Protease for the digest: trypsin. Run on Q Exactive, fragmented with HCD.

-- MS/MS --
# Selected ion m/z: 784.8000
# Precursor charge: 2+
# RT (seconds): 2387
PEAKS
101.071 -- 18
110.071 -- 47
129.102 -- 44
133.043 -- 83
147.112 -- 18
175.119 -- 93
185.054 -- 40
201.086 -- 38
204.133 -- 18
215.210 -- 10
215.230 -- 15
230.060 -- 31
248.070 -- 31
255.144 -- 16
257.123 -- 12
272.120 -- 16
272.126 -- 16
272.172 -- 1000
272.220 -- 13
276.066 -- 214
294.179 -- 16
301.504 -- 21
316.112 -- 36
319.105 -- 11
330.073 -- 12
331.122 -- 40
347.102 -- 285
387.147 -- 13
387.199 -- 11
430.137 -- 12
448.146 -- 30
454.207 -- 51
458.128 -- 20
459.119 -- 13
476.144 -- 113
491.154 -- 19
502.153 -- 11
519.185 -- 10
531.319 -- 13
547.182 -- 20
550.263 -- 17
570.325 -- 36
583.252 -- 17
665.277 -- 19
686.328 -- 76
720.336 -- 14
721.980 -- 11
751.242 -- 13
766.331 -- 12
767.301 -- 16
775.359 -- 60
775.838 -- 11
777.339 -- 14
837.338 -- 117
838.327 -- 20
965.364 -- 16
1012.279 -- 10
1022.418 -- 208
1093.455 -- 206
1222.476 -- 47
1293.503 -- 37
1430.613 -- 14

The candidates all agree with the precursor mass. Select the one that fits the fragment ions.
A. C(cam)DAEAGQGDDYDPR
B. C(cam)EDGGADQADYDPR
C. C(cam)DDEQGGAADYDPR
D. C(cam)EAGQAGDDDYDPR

C(cam)DAEAGQGDDYDPR, candidate A.

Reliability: firm
Fragment matches: 101.071 [imm Q], 133.043 [a1], 175.119 [y1], 201.086 [int AE], 248.070 [a2], 255.144 [y2-NH3], 257.123 [int AGQ], 272.126 [int AEA], 272.172 [y2], 276.066 [b2], 316.112 [int DAE], 319.105 [a3], 347.102 [b3], 387.199 [y3], 448.146 [a4], 476.144 [b4], 519.185 [a5], 547.182 [b5], 550.263 [y4], 837.338 [y7], 1022.418 [y9], 1093.455 [y10]